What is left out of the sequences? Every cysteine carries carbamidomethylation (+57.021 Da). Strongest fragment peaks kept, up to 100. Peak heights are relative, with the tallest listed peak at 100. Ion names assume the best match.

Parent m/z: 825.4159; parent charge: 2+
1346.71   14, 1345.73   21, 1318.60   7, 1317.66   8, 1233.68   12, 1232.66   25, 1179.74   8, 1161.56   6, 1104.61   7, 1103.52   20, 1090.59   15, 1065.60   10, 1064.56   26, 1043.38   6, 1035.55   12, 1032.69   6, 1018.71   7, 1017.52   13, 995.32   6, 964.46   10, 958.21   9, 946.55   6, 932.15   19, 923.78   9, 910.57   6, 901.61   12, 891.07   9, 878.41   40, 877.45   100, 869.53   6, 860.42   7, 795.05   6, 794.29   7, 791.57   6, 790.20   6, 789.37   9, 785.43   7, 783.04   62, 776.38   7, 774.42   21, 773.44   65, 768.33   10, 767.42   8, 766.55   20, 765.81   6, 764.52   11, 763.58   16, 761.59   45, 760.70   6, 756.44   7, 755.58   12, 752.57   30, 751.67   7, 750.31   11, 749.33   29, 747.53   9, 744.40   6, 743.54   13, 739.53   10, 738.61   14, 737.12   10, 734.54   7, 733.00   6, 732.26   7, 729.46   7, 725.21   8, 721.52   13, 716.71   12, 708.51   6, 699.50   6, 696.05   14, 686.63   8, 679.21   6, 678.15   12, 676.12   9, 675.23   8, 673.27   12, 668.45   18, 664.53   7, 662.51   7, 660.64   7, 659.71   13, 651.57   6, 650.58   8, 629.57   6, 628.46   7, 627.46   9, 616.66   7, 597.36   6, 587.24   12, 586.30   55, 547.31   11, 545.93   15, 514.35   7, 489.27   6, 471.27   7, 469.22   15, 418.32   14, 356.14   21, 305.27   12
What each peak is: y(3) (305.27); y(4) (418.32); b(4) (471.27); y(5) (547.31); b(5) (586.30); b(5) iso1 (587.24); y(11)²⁺ (668.45); b(6)-NH3 (732.26); y(12)²⁺ (733.00); b(6) (749.33); b(6) iso1 (750.31); b(13)²⁺ (752.57); y(7) (773.44); y(7) iso1 (774.42); b(7)-NH3 (860.42); b(7) (877.45); b(7) iso1 (878.41); y(8) (901.61); a(8) (946.55); y(9) (1064.56); y(9) iso1 (1065.60); b(9) (1103.52); b(9) iso1 (1104.61); y(10)-H2O (1161.56); y(10) (1179.74); b(10) (1232.66); b(10) iso1 (1233.68); b(11) (1345.73); b(11) iso1 (1346.71)
First choice: ANERDYKPEEISAK (confidence 90%)
Mods: none
Molecular formula: C70H112N20O26
Precursor error: +7.0 ppm
Backbone bonds with an ion: 10 of 13
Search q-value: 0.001
From protein: Chaperone protein DnaK (dnaK, Q49539)
Location: 81-94
Organism: Mesomycoplasma hyopneumoniae
Observed mass: 1648.817 Da

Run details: Species listed for the study: Mesomycoplasma hyopneumoniae 232 and Mycoplasma feriruminatoris. Sample details: strain: 232; material: cells; medium: Hayflick medium without glucose with 0.5% sodium pyruvate; time: 48 h growth. Digestion protease: trypsin. Measured on LTQ Orbitrap Velos (CID). MS2 resolution: low (0.5 m/z tolerance).